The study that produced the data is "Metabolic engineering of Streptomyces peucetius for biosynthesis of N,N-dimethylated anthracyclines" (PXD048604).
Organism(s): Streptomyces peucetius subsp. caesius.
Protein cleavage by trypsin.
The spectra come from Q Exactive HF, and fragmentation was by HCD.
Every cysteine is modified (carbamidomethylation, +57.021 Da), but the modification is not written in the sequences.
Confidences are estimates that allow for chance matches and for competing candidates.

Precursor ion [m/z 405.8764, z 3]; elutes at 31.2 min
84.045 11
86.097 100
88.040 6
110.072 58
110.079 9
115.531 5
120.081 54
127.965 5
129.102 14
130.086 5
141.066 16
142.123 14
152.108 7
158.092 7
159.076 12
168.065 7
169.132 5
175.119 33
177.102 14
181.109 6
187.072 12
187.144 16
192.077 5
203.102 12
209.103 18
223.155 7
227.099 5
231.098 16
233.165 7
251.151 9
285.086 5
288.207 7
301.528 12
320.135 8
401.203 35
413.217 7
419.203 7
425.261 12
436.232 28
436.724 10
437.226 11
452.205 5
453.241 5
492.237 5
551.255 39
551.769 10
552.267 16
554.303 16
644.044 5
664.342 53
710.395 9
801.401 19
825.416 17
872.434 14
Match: LTEAHLDNFR, probability 0.99
Elemental formula: C53H82N16O17
Calculated monoisotopic mass: 1214.6044 Da
Mass error: +2.5 ppm
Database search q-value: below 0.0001
Precursor neutral mass: 1214.607 Da
Annotation:
86.097  immonium L/I
110.072  immonium H
120.081  immonium F
664.342  y5
551.255  y4
401.203  y6^2
175.119  y1
436.232  y3
801.401  y6
209.103  int(AH)
187.144  a2
231.098  int(TE)
872.434  y7
203.102  int(TE-CO)
84.045  immonium E-H2O
551.769  y9^2
436.724  y7^2
251.151  int(HL)
419.203  y3-NH3
223.155  int(HL-CO)
158.092  y1-NH3
88.040  immonium D
181.109  int(AH-CO)
492.237  y8-H2O^2
Probable second peptide in the scan: ADGFDGVEHLR (3+, m/z 405.86): b2 187.072, y3 425.261, y4 554.303, y6 710.395, y7 825.416